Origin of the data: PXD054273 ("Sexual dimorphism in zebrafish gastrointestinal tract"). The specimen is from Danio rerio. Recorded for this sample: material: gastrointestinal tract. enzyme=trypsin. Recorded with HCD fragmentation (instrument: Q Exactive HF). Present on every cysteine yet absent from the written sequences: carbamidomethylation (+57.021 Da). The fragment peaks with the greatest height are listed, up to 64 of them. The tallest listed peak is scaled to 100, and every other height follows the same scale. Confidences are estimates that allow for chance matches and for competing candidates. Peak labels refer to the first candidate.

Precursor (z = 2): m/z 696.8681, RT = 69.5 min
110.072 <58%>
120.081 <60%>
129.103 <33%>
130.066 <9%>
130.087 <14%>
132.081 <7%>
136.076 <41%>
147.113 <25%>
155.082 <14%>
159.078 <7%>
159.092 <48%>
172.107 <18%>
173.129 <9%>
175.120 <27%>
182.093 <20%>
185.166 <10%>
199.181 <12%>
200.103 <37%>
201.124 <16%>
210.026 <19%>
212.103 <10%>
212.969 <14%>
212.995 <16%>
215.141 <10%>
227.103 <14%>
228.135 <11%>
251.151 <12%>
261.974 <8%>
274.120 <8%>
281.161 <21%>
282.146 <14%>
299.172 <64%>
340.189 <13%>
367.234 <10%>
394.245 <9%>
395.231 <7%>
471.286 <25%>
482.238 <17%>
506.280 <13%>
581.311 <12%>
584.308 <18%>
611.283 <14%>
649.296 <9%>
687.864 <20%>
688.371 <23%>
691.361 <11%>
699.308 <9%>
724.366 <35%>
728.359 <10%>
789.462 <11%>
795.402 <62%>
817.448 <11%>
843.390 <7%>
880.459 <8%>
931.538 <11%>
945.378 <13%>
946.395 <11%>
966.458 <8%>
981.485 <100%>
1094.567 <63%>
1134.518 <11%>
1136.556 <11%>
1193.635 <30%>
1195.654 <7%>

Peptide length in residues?
It has 12 residues.

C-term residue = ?
Residue: arginine (R).

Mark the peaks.
y1 +R = 175.120; y4 +SGY = 482.238; y5 +E = 611.283; y6 +L = 724.366; y7 +A = 795.402; y8 +W = 981.485; y9 +I = 1094.567; y10 +V = 1193.635; b2 +QA = 200.103; b3 +V = 299.172; b2-H2O = 182.093; b3-H2O = 281.161; b3-NH3 = 282.146; b4-H2O = 394.245; b4-NH3 = 395.231; b5-NH3 = 581.311; a2 = 172.107; p-H2O^2 = 687.864; immonium Y = 136.076; immonium W = 159.092; p-H2O^2 isotope = 688.371

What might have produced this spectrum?
QAVIWALESGYR (prob. 0.99)

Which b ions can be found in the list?
b2 and b3.

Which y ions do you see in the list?
y1, y4, y5, y6, y7, y8, y9 and y10.

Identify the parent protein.
Aldo-keto reductase family 1 member A1-B (akr1a1b, Q568L5), residues 30 to 41.